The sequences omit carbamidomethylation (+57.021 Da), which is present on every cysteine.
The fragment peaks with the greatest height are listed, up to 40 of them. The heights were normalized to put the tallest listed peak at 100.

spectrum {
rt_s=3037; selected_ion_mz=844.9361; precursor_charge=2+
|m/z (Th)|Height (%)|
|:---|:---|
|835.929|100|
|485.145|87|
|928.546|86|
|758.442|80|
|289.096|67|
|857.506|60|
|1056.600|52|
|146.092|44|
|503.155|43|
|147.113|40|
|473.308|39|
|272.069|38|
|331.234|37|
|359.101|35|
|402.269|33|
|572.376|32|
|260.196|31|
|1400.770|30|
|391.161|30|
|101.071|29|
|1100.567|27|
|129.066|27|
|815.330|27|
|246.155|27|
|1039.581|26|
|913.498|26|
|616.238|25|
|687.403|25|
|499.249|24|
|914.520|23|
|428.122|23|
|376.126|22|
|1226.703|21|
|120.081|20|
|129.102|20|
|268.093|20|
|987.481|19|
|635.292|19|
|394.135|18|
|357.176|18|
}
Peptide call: QCSSGLQAVADVAAAIK, confident, 99%
Elemental formula: C70H121N21O25S
Calculated mass: 1687.8563 Da
Intensity explained: 70%
Backbone bonds with an ion: 14 of 16
Fragment assignments:
a1 101.07
y1-H2O 129.10
y1 147.11
y2 260.20
b2-NH3 272.07
b2 289.10
y3 331.23
int. AVAD 357.18
b3-NH3 359.10
b3 376.13
y4 402.27
y5 473.31
b5-NH3 503.16
y6 572.38
b6-NH3 616.24
y7 687.40
y8 758.44
b8-NH3 815.33
parent-H2O^2 835.93
y9 857.51
y10 928.55
y11-NH3 1039.58
y11 1056.60
y13 1226.70
y15 1400.77

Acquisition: Material from Arabidopsis thaliana was analysed. For digestion, trypsin was used. Run on LTQ, fragmented with HCD.